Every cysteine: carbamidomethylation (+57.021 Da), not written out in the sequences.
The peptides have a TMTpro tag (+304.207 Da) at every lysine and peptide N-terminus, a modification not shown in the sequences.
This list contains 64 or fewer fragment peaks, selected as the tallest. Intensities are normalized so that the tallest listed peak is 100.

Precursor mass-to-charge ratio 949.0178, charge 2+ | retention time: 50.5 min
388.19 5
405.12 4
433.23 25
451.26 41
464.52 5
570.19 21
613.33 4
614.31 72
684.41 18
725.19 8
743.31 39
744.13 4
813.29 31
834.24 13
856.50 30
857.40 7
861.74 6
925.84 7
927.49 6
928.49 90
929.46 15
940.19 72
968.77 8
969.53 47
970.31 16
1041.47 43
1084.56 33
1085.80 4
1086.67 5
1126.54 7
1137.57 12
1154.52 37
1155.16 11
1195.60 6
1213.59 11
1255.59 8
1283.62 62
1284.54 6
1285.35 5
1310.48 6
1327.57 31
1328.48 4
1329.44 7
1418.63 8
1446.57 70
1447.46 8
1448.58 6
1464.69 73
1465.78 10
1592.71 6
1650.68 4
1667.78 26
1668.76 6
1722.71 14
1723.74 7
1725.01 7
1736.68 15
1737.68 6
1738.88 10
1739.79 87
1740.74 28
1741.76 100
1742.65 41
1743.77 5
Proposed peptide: QHNEDILEYK, probability 99%
Mods: only the fixed ones
Chemical formula: C72[13C]14H135N17[15N]4O26
Species: Homo sapiens
Stretches of unproven order: none
Assignments:
405.12  a1
433.23  b1
451.26  y1
570.19  b2
614.31  y2
684.41  b3
743.31  y3
744.13  y3 M+1
813.29  b4
856.50  y4
857.40  y4 M+1
928.49  b5
929.46  b5 M+1
940.19  prec-18^2
969.53  y5
1041.47  b6
1084.56  y6
1126.54  a7
1137.57  b7-17
1154.52  b7
1195.60  y7-18
1213.59  y7
1255.59  a8
1283.62  b8
1284.54  b8 M+1
1327.57  y8
1328.48  y8 M+1
1418.63  a9
1446.57  b9
1447.46  b9 M+1
1464.69  y9
1465.78  y9 M+1

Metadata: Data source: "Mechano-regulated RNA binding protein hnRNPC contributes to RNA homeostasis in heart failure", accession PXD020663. Taxon: Homo sapiens. Peptides were produced with trypsin as the protease. Which instrument and fragmentation? Orbitrap Fusion Lumos and CID. Fragment m/z values are accurate only to about 0.5.